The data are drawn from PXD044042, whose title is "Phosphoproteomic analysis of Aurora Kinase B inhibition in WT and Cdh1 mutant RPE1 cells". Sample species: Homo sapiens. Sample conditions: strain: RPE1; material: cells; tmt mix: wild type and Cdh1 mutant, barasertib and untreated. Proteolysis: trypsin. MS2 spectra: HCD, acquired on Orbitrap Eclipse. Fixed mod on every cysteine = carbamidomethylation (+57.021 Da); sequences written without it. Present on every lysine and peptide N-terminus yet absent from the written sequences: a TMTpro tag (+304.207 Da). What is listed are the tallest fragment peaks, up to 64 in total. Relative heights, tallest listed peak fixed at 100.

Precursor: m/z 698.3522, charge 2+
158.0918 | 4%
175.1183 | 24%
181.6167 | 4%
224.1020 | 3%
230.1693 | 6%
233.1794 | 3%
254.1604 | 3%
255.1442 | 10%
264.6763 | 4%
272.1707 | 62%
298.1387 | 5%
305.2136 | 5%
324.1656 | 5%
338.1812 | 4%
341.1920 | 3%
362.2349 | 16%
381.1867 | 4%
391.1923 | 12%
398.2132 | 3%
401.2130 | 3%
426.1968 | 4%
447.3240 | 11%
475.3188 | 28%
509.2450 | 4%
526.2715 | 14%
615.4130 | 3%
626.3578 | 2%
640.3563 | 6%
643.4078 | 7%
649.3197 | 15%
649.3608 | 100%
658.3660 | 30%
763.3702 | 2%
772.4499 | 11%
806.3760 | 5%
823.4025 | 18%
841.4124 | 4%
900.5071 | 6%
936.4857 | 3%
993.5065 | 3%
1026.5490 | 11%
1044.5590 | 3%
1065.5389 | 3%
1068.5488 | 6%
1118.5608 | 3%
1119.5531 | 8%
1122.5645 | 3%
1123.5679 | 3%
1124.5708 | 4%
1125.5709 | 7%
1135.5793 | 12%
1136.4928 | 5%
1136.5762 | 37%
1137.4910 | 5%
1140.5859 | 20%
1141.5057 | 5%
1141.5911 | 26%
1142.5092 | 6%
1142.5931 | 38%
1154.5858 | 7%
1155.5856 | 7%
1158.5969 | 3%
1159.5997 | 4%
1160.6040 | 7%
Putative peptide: GLPAEQGS(ph)PR
Confidence: firm
PTMs: phosphorylation on S8
Theoretical neutral mass: 1394.6880 Da
Mass error: +1.3 ppm
Matched intensity: 51%
Bond coverage: 7 of 9
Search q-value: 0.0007
Protein match: Spectrin beta chain, non-erythrocytic 1 (SPTBN1, Q01082)
Organism: Homo sapiens
Neutral mass: 1394.690 Da
Cleavage: one end was not made by the enzyme
Order taken from the database: P3-A4, G7-S8
Fragment ions:
- 158.0918: y(1)-NH3
- 175.1183: y(1)
- 254.1604: y(2)-H2O
- 255.1442: y(2)-NH3
- 272.1707: y(2)
- 298.1387: int(PAE)
- 305.2136: cleaved tag
- 341.1920: y(3)-H3PO4
- 362.2349: b(1)
- 398.2132: y(4)-H3PO4
- 426.1968: int(PAEQ)
- 447.3240: a(2)
- 475.3188: b(2)
- 526.2715: y(5)-H3PO4
- 615.4130: a(4)
- 643.4078: b(4)
- 649.3608: p-H3PO4 2+
- 772.4499: b(5)
- 823.4025: y(8)-H3PO4
- 900.5071: b(6)
- 936.4857: y(9)-H3PO4
- 1026.5490: b(8)-H3PO4